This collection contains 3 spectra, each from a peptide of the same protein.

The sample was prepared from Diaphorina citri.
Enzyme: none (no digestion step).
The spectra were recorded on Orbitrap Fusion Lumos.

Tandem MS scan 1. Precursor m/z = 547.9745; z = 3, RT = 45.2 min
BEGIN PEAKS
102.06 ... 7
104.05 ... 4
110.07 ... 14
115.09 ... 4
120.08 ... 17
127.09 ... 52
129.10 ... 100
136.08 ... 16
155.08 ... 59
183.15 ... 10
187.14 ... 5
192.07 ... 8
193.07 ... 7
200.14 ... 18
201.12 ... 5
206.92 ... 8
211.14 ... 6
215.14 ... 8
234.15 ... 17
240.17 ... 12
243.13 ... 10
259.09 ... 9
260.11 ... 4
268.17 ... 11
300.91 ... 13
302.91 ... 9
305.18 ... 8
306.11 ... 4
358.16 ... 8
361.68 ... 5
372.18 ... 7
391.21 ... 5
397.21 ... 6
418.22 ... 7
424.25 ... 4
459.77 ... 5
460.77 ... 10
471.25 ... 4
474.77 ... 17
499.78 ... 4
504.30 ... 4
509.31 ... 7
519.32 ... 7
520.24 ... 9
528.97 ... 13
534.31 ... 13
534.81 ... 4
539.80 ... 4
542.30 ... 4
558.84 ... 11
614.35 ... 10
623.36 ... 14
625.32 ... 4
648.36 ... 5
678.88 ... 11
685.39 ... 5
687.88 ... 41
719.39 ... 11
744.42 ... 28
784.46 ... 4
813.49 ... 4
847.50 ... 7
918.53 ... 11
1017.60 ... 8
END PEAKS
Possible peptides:
1. GPIEEVVAKAETLAKS [99%]
Ions assigned: Imm-E = 102.06, a2 = 127.09, b2 = 155.08, internal PI-CO = 183.15, internal TL-CO = 187.14, internal AK = 200.14, y4-NH3^2 = 201.12, internal PI = 211.14, internal TL = 215.14, y2 = 234.15, a3 = 240.17, internal IE = 243.13, internal EE = 259.09, b3 = 268.17, y3 = 305.18, internal EEV = 358.16, internal IEE = 372.18, b4 = 397.21, y8^2 = 424.25, y9^2 = 459.77, y10^2 = 509.31, y15^3 = 528.97, prec-NH3^3 = 542.30, y11^2 = 558.84, y12-H2O^2 = 614.35, y12^2 = 623.36, b6 = 625.32, y6 = 648.36, y13-H2O^2 = 678.88, y13^2 = 687.88, y7 = 719.39, y14^2 = 744.42, y8 = 847.50, y9 = 918.53, y10 = 1017.60

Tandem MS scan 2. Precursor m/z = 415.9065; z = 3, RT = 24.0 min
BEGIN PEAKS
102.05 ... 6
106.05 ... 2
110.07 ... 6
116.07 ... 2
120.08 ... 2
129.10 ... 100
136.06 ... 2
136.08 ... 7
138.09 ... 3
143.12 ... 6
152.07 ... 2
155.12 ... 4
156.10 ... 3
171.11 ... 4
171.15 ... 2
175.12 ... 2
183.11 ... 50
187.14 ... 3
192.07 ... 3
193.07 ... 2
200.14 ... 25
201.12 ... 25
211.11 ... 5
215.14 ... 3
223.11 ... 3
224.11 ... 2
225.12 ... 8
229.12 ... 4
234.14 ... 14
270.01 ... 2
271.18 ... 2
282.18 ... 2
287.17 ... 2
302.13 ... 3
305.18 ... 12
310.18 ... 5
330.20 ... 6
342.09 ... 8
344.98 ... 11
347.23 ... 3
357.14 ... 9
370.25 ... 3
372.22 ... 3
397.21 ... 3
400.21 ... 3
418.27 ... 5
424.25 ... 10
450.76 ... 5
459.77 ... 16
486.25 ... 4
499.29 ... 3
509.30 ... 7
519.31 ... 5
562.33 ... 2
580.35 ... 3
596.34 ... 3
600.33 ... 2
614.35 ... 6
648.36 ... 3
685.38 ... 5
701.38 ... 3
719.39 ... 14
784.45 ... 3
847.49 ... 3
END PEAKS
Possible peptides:
1. EVVAKAETLAKS [99%]
Ions assigned: a1 = 102.05, y1 = 106.05, a2 = 201.12, b2-H2O = 211.11, b2 = 229.12, y2 = 234.14, internal AKA = 271.18, y3-H2O = 287.17, internal AET = 302.13, y3 = 305.18, b3-H2O = 310.18, internal VAKA = 370.25, y4 = 418.27, y8^2 = 424.25, y9-H2O^2 = 450.76, y9^2 = 459.77, y10^2 = 509.30, y5 = 519.31, b6-H2O = 580.35, y6 = 648.36, y7-H2O = 701.38, y7 = 719.39, y8 = 847.49

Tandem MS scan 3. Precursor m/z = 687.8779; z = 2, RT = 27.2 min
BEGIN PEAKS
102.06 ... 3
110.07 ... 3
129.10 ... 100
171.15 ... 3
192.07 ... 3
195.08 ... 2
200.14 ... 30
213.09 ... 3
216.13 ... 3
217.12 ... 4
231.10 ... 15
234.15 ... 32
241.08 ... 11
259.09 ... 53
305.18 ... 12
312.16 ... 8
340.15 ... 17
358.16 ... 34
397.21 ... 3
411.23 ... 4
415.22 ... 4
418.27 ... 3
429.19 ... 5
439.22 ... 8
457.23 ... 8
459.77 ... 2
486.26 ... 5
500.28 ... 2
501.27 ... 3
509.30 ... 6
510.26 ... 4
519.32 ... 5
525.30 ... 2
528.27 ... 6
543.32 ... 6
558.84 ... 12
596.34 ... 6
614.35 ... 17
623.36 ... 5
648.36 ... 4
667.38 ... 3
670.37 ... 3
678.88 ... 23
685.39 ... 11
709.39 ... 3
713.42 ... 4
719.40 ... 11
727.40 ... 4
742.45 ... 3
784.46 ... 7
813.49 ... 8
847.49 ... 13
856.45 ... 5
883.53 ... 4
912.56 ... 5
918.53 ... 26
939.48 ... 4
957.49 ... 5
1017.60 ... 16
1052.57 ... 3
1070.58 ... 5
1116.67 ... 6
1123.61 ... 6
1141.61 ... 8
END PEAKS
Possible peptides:
1. EEVVAKAETLAKS [99%]
Ions assigned: a1 = 102.06, internal AK = 200.14, y2-H2O = 216.13, y2-NH3 = 217.12, a2 = 231.10, y2 = 234.15, b2-H2O = 241.08, b2 = 259.09, y3 = 305.18, b3-H2O = 340.15, b3 = 358.16, internal AETL = 415.22, y4 = 418.27, b4-H2O = 439.22, b4 = 457.23, y9^2 = 459.77, y10^2 = 509.30, b5-H2O = 510.26, y5 = 519.32, b5 = 528.27, y11^2 = 558.84, y12-H2O^2 = 614.35, y12^2 = 623.36, y6 = 648.36, prec-H2O^2 = 678.88, b7-H2O = 709.39, y7 = 719.40, b7 = 727.40, y8 = 847.49, b8 = 856.45, y9 = 918.53, b9-H2O = 939.48, b9 = 957.49, y10 = 1017.60, b10-H2O = 1052.57, b10 = 1070.58, y11 = 1116.67, b11-H2O = 1123.61, b11 = 1141.61

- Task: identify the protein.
  ATP synthase subunit beta (LOC103512041, A0A3Q0J398).

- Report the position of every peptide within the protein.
  GPIEEVVAKAETLAKS (280-295), EEVVAKAETLAKS (283-295), EVVAKAETLAKS (284-295).

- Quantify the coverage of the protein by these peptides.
  5% (16 of 295 residues).